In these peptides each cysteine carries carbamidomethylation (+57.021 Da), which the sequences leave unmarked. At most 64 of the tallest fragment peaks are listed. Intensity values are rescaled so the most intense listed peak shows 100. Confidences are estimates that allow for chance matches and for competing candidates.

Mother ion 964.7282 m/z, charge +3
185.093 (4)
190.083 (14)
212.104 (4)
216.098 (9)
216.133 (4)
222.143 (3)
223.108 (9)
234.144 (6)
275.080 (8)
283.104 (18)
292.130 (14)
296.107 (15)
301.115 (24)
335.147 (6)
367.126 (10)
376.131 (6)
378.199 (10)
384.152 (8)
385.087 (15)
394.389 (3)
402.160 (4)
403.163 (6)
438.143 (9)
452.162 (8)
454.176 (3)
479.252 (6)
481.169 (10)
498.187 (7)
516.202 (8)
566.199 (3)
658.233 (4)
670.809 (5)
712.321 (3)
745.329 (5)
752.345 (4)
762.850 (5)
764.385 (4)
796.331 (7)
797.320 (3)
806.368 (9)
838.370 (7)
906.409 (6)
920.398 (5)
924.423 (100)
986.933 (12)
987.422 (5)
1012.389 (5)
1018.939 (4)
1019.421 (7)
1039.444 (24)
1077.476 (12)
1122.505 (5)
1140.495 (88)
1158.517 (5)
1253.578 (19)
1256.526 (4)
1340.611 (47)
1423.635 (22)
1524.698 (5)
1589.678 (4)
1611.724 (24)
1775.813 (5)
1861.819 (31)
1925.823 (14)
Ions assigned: 234.144: y2 +SK, 378.199: y4 +GS, 479.252: y5 +T, 764.385: y7 +RE, 924.423: y8 +C, 1039.444: y9 +D, 1140.495: y10 +T, 1253.578: y11 +I, 1340.611: y12 +S, 670.809: y12^2, 838.370: y15^2 +STM[Oxidation], 1925.823: y17 +SY, 301.115: b3 +N[Deamidated]GQ, 402.160: b4 +T, 516.202: b5 +N, 216.133: y2-18, 906.409: y8-18, 1524.698: y14-64, 1611.724: y15-64, 806.368: y15-64^2, 1861.819: y17-64, 1018.939: y18-17^2, 283.104: b3-18, 384.152: b4-18, 498.187: b5-18, 658.233: b6-18, 216.098: int(TN), 275.080: int(NC), 292.130: int(YQ), 376.131: int(TNC), 438.143: int(NCY), 452.162: int(CYQ), 566.199: int(NCYQ)
Top candidate: N[Deamidated]GQTNCYQSYSTM[Oxidation]SITDCRETGSSK
Confidence: 0.98
Not ruled out: nothing close
Explained intensity: 71%
Bond coverage: 14 of 24
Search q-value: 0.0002
Taxon: Bos taurus
Neutral mass: 2891.163 Da

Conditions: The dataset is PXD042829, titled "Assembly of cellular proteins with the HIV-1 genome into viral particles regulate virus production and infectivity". Sample species: Homo sapiens. Sample details: strain: SupT1; material: virion RNA interactome capture eluate (oligo(dT) capture of purified viral particles). Digestion protease: trypsin. Measured on Q Exactive. Fragments with a clear isotope pattern were recalculated as singly charged ions.